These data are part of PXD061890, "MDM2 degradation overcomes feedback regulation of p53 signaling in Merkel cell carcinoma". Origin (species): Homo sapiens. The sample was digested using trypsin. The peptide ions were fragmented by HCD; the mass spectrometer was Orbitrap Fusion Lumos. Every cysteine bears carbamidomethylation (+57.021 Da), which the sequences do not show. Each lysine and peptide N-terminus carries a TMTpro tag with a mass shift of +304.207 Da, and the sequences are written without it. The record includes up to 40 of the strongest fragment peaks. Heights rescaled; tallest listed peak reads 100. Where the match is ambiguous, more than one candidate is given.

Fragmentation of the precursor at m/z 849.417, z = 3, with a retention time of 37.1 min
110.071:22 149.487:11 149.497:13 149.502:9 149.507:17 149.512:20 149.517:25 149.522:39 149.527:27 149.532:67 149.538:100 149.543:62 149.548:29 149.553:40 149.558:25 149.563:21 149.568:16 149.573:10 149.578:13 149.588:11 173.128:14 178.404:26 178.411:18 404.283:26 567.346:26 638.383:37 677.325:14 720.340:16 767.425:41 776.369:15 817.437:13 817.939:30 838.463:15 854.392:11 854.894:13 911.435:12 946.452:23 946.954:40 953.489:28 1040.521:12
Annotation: y16^2 (854.894), b1 (404.283), b2 (567.346), b3 (638.383), b4 (767.425), b5 (838.463), b6 (953.489), b7 (1040.521), b13^2 (854.392), b15^2 (946.452), immonium H (110.071), b15^2 M+1 (946.954)
Peptide candidates: {"VYAEADSQESADHLAHEVSLA": "90%"}
Bond coverage: 9 of 20
From protein: Phosphoacetylglucosamine mutase (PGM3, O95394)
Taxon: Homo sapiens
Observed mass: 2545.229 Da
Cleavage: one end was not made by the enzyme